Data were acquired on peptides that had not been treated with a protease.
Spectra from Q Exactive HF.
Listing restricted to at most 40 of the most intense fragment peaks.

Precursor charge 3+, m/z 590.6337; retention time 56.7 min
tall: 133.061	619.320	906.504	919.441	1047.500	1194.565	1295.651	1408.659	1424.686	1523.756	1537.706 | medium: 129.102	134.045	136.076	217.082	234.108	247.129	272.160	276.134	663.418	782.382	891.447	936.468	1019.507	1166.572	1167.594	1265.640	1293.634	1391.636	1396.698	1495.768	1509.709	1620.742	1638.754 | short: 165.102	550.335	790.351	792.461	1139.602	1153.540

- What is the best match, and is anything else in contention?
  TGLYYHRYLQEVID
Posterior probability: 0.99

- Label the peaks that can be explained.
  134.045 (y1); 136.076 (Y immonium); 247.129 (y2); 272.160 (b3); 891.447 (b7); 1139.602 (a9); 1167.594 (b9); 1295.651 (b10); 1396.698 (a11); 1424.686 (b11); 1495.768 (a12); 1523.756 (b12)